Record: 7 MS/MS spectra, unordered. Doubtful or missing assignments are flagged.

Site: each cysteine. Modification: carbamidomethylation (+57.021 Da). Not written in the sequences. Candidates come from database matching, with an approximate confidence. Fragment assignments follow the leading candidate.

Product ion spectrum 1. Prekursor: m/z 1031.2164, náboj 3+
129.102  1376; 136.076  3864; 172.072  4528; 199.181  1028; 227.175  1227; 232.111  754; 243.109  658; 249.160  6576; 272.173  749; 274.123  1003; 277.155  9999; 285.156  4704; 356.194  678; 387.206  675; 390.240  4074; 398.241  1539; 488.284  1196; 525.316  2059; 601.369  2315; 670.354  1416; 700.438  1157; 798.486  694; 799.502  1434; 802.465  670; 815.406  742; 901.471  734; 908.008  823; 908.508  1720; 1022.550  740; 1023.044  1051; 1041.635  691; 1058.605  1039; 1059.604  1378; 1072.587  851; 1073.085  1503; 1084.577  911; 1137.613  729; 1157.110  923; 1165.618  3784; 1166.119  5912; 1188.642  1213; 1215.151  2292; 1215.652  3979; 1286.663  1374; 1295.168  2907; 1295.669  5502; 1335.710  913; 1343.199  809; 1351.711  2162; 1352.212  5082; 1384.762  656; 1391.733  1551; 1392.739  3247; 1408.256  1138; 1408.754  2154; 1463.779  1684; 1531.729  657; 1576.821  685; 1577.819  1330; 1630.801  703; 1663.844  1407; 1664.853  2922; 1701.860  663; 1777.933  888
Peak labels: none
Rank 1: no confident match
Neutral mass: 3090.627 Da

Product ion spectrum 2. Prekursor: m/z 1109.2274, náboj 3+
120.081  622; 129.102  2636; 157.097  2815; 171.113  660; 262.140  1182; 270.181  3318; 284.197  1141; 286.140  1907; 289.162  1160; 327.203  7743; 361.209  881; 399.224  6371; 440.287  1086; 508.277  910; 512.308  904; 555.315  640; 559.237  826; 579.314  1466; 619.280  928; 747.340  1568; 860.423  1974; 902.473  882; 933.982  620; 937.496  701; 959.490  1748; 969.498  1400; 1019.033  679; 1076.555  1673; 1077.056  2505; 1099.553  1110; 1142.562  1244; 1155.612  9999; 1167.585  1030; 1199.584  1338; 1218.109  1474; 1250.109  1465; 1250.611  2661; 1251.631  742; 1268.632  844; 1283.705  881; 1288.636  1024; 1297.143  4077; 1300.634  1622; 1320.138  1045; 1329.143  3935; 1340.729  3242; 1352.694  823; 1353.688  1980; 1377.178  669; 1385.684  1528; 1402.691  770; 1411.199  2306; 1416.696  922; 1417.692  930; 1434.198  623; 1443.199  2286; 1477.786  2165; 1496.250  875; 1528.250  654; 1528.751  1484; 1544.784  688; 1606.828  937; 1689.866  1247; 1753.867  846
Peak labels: 171.113 (int IG), 284.197 (int IGI), 286.140 (int GID), 289.162 (y3), 399.224 (int IGID), 440.287 (int VVIQ), 619.280 (y6), 747.340 (y7), 860.423 (y8), 933.982 (y17^2), 937.496 (y18-CH4SO^2), 959.490 (y9), 969.498 (y18^2), 1019.033 (y19^2), 1142.562 (y21^2), 1155.612 (y11), 1167.585 (y22-CH4SO^2), 1199.584 (y22^2), 1218.109 (y23-CH4SO^2), 1250.109 (y23^2), 1250.611 (y23^2 13C), 1268.632 (y24-CH4SO^2), 1283.705 (y12), 1297.143 (y25-CH4SO^2), 1300.634 (y24^2), 1320.138 (y25-H2O^2), 1329.143 (y25^2), 1340.729 (y13), 1353.688 (y26-CH4SO^2), 1377.178 (y26-NH3^2), 1385.684 (y26^2), 1411.199 (y27-CH4SO^2), 1434.198 (y27-H2O^2), 1443.199 (y27^2), 1477.786 (y14), 1496.250 (y29-CH4SO^2), 1528.250 (y29^2), 1528.751 (y29^2 13C), 1606.828 (y15), 1689.866 (y16-CH4SO), 1753.867 (y16)
Rank 1: [Acetyl]-IIGIDLGTTNSCVAIM[Oxidation]EHGKPVVIQNSEGGR as its M+2 isotope
Assignment confidence: 99%
Neutral mass: 3324.660 Da (M+2 peak)

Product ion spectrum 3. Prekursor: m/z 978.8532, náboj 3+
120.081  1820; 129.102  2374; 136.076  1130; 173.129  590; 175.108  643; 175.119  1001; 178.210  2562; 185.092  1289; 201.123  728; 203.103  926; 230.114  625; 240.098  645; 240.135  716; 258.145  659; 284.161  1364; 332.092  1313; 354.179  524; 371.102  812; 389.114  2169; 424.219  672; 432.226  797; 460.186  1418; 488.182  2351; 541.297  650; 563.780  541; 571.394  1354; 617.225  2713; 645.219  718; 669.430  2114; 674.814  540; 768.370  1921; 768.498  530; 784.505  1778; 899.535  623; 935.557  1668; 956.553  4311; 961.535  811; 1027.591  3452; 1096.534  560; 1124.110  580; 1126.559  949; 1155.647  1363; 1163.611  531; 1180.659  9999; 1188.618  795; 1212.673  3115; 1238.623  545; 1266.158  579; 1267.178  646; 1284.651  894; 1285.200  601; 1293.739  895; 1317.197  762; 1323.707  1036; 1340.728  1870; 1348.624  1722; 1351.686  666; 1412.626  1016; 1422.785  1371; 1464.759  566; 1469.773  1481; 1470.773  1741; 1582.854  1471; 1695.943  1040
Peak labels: 120.081 (immonium F), 175.108 (a2), 175.119 (y1), 185.092 (b2-H2O), 203.103 (b2), 240.135 (int VTG-H2O), 258.145 (int VTG), 284.161 (b3-H2O), 541.297 (b6-H2O), 571.394 (y5), 784.505 (y7), 899.535 (y8), 956.553 (y9), 1027.591 (y10), 1155.647 (y11), 1212.673 (y12), 1238.623 (b11), 1266.158 (y23^2), 1323.707 (a12), 1340.728 (y13), 1351.686 (b12), 1469.773 (y14), 1470.773 (y14 13C), 1582.854 (y15), 1695.943 (y16)
Rank 1: TTVTGVEM[Oxidation]FQKILEQGQAGDNVGLLLR as its M+1 isotope
Assignment confidence: 98%
Neutral mass: 2933.538 Da (M+1 peak)

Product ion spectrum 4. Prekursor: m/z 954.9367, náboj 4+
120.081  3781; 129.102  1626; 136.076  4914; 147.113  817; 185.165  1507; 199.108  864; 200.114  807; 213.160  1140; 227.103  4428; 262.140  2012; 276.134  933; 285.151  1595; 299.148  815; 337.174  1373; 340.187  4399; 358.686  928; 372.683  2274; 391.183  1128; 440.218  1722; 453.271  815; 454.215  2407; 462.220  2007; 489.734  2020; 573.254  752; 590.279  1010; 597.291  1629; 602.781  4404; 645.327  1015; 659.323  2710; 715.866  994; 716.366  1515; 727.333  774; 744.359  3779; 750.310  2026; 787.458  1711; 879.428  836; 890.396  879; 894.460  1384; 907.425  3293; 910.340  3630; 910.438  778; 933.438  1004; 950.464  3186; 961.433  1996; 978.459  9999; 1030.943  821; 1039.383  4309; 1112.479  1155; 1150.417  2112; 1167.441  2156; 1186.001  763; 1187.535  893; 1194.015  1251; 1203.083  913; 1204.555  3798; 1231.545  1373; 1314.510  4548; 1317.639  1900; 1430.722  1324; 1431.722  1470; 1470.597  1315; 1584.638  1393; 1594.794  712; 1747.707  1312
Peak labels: 120.081 (immonium F), 129.102 (y1-H2O), 136.076 (immonium Y), 147.113 (y1), 262.140 (y2), 340.187 (int PEL), 391.183 (y3), 440.218 (int LYY), 453.271 (int PELL), 462.220 (y4), 573.254 (y5-NH3), 590.279 (y5), 750.310 (y6), 910.340 (y7), 1030.943 (y17^2), 1039.383 (y8), 1112.479 (y18^2), 1150.417 (y9-NH3), 1167.441 (y9), 1194.015 (y19^2), 1314.510 (y10), 1470.597 (y12), 1584.638 (y13), 1747.707 (y14)
Rank 1: [Acetyl]-RHPYFYAPELLYYANKYNGVFQECCQAEDK as its M+1 isotope
Assignment confidence: 98%
Neutral mass: 3815.718 Da (M+1 peak)

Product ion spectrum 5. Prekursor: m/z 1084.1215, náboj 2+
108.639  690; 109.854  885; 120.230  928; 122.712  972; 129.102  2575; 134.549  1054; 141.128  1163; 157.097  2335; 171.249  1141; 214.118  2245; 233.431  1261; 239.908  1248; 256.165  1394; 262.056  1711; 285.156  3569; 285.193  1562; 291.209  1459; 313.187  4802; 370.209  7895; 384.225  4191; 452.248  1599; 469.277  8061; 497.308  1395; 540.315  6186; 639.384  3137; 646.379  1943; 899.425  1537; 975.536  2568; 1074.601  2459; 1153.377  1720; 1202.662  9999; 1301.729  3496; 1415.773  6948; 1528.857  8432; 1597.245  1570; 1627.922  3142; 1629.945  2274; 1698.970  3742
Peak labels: none
Rank 1: none found
Neutral mass: 2166.228 Da

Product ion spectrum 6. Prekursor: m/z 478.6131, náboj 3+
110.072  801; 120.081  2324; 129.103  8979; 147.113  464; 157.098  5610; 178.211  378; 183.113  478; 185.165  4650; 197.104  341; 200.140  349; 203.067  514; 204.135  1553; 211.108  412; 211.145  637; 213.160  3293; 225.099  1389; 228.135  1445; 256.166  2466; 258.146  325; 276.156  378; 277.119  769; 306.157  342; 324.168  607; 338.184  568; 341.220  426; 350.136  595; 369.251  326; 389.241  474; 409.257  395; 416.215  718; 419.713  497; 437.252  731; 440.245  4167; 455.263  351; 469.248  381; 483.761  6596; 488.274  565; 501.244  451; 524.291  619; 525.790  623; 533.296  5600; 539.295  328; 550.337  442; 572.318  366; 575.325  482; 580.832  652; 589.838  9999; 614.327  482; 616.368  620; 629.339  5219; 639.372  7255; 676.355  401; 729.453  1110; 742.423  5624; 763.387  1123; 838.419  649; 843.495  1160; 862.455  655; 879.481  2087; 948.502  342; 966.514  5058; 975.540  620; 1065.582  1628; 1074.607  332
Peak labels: 110.072 (immonium H), 129.103 (y1-H2O), 147.113 (y1), 185.165 (int VL-CO), 197.104 (int SH-CO), 204.135 (y2), 213.160 (int VL), 225.099 (int SH), 306.157 (int VSH-H2O), 324.168 (int VSH), 338.184 (int SHL), 416.215 (y4), 437.252 (int LVSH), 440.245 (y8^2), 483.761 (y9^2), 524.291 (y10-H2O^2), 533.296 (y10^2), 572.318 (y5), 580.832 (y11-H2O^2), 589.838 (y11^2), 629.339 (y6), 639.372 (y12^2), 742.423 (y7), 862.455 (y8-NH3), 879.481 (y8), 948.502 (y9-H2O), 966.514 (y9), 1065.582 (y10)
Rank 1: [Acetyl]-IVLVSHLGRPDGK as its M+1 isotope
Assignment confidence: 99%
Neutral mass: 1432.817 Da (M+1 peak)

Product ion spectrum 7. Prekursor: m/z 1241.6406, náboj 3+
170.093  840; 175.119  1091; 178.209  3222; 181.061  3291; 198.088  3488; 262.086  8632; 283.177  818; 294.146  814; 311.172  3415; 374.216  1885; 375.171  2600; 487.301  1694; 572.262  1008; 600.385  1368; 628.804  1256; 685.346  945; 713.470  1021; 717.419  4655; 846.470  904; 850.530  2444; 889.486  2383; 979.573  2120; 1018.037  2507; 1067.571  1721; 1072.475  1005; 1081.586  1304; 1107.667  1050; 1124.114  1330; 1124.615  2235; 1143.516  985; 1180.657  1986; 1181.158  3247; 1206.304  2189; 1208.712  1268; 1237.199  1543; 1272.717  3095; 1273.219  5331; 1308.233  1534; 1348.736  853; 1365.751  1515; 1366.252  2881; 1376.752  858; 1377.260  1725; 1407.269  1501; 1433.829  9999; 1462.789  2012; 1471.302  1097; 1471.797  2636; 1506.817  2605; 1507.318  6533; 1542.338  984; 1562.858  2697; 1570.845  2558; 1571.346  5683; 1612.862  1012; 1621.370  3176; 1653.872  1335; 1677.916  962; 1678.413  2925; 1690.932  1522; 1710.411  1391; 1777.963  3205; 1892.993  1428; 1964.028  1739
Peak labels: 175.119 (y1), 374.216 (y3), 487.301 (y4), 600.385 (y5), 713.470 (y6), 717.419 (y12^2), 850.530 (y7), 889.486 (y16^2), 979.573 (y8), 1018.037 (y19^2), 1067.571 (y20^2), 1107.667 (y9), 1124.114 (y21^2), 1124.615 (y21^2 13C), 1180.657 (y22^2), 1181.158 (y22^2 13C), 1208.712 (y10), 1237.199 (y23^2), 1272.717 (y24^2), 1273.219 (y24^2 13C), 1308.233 (y25^2), 1365.751 (y26^2), 1366.252 (y26^2 13C), 1433.829 (y12), 1690.932 (y15), 1777.963 (y16), 1892.993 (y17), 1964.028 (y18)
Rank 1: [Acetyl]-NM[Oxidation]ITGAAQM[Oxidation]DAAILLVAADSGAEPQTKEHLLLAQR as its M+1 isotope
Assignment confidence: 85%
Could also be: [Acetyl]-NM[Oxidation]ITGAAQ[Deamidated]M[Oxidation]DAAILLVAADSGAEPQTKEHLLLAQR, 10%
Neutral mass: 3721.900 Da (M+1 peak)

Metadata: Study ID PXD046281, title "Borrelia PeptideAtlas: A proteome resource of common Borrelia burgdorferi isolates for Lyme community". Organism(s): Borreliella burgdorferi. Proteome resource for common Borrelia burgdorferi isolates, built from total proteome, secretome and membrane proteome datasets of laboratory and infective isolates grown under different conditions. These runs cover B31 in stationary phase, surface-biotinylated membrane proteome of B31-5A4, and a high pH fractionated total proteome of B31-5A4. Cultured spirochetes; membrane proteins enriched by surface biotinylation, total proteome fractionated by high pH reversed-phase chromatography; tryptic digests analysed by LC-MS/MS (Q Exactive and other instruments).